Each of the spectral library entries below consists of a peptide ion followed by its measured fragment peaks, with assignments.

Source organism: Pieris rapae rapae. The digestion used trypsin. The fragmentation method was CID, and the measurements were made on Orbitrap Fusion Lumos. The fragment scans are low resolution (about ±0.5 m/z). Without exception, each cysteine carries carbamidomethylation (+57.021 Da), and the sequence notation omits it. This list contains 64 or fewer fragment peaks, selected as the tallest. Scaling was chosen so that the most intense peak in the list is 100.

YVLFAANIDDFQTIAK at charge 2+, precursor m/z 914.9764
> 331.1=8% y3
> 332.2=8%
> 376.1=7% b3
> 432.2=15% y4
> 495.1=7% a4
> 502.1=6%
> 523.3=12% b4
> 549.2=10%
> 560.2=15% y5
> 561.2=7% y5+i
> 566.2=15% a5
> 594.4=16% b5
> 595.2=7% b5+i
> 620.3=7%
> 665.3=25% b6
> 666.3=10% b6+i
> 707.3=15% y6
> 727.6=14% y13^2
> 728.4=7%
> 762.3=32% b7-17
> 763.3=21%
> 779.2=20%
> 784.0=62% y14^2
> 784.8=11%
> 817.1=6%
> 822.3=15% y7
> 833.5=9% y15^2
> 848.3=7%
> 875.3=33% b8-17
> 876.5=11% b8-17+i
> 883.6=7%
> 889.1=14%
> 892.5=46% b8
> 893.4=21% b8+i
> 897.7=15%
> 906.1=15% p-18^2
> 906.9=14%
> 937.4=100% y8
> 938.4=61% y8+i
> 939.2=17%
> 1007.4=9% b9
> 1050.5=35% y9
> 1051.4=27% y9+i
> 1078.1=13%
> 1164.5=70% y10
> 1165.5=50% y10+i
> 1166.5=13%
> 1171.0=8%
> 1235.5=64% y11
> 1236.5=41% y11+i
> 1237.5=15%
> 1269.5=7% b11
> 1306.6=45% y12
> 1307.6=30% y12+i
> 1308.6=14%
> 1397.7=12% b12
> 1398.6=8% b12+i
> 1453.6=26% y13
> 1454.6=11% y13+i
> 1577.7=8%
> 1594.7=7% b14-17
> 1611.7=21% b14
> 1612.7=14% b14+i
> 1683.8=7%
Confidence in the match: confident